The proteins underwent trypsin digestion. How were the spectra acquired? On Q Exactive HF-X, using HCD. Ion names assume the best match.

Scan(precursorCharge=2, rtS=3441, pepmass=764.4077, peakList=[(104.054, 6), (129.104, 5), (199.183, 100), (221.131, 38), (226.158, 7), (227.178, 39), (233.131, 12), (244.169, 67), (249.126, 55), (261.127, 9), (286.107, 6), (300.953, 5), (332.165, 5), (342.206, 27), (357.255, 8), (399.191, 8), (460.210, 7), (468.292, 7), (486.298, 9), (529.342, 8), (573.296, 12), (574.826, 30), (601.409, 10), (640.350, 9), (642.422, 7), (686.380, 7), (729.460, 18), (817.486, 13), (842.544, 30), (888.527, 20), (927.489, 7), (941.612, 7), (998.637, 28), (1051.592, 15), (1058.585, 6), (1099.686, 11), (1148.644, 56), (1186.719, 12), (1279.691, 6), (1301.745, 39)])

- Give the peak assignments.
  601.409: y5 | 817.486: y7 | 888.527: y8 | 1051.592: y9 | 1148.644: y10 | 574.826: y10^2 | 1279.691: y11 | 640.350: y11^2 | 249.126: b2 | 221.131: a2 | 332.165: internal PYA | 104.054: immonium M

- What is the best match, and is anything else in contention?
  TFMPYATDLIVTR (99%)
Probable co-eluting peptide: IIDSTGVLSLTAIPK (2+, m/z 764.47): 227.178: b2 | 244.169: y2 | 342.206: b3 | 357.255: y3 | 529.342: y5 | 642.422: y6 | 686.380: b7 | 729.460: y7 | 842.544: y8 | 941.612: y9 | 998.637: y10 | 1099.686: y11 | 1186.719: y12 | 1301.745: y13